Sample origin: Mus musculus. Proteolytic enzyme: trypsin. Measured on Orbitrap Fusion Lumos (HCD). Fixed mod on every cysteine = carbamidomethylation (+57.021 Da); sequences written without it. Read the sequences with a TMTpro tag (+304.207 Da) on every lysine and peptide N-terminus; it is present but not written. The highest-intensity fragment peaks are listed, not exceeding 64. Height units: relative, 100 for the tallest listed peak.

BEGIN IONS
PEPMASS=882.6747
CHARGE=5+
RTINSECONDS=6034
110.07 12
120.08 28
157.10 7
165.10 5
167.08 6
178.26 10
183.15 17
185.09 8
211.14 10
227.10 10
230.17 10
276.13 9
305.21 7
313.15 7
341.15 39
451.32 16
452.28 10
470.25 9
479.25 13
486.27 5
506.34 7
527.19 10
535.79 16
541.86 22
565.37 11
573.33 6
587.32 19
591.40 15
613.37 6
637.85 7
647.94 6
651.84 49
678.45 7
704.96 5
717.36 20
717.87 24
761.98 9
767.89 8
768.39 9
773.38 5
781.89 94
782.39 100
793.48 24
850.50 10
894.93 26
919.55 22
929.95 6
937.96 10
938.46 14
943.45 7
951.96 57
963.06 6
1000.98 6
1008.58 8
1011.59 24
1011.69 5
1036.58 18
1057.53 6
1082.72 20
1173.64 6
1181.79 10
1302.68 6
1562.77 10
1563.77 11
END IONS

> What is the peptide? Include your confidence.
FILDGWHEMEPENPLFQPSPSMNNLVAQKK - high

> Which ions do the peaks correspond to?
y1+ = 451.32 | y3+ = 1011.69 | y3++ = 506.34 | y4+ = 1082.72 | y4++ = 541.86 | y5+ = 1181.79 | y5++ = 591.40 | y6++ = 647.94 | y7++ = 704.96 | y8++ = 761.98 | y11++ = 919.55 | y11+++ = 613.37 | y12++ = 963.06 | y13++ = 1011.59 | b1+ = 452.28 | b2+ = 565.37 | b3+ = 678.45 | b4+ = 793.48 | b5+ = 850.50 | b6+ = 1036.58 | b7+ = 1173.64 | b7++ = 587.32 | b8+ = 1302.68 | b8++ = 651.84 | b9++ = 717.36 | b10+ = 1562.77 | b10++ = 781.89 | b12++ = 894.93 | b13++ = 951.96 | b13-NH3++ = 943.45 | a6+ = 1008.58 | int. PS-CO = 157.10 | int. PS-H2O = 167.08 | int. PL-CO = 183.15 | int. PS = 185.09 | int. PL = 211.14 | int. EP = 227.10 | int. FQ = 276.13 | int. QPS = 313.15 | int. PEN = 341.15 | int. PLFQ = 486.27 | int. HEME = 527.19 | imm H = 110.07 | imm F = 120.08 | cleaved tag = 305.21 | b9++ 13C = 717.87 | b10++ 13C = 782.39 | b10+ 13C = 1563.77

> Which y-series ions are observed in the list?
y1, y3, y4, y5, y6, y7, y8, y11, y12 and y13.

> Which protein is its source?
Hydroxyacyl-coenzyme A dehydrogenase, mitochondrial (Hadh, Q61425), residues 272 to 301.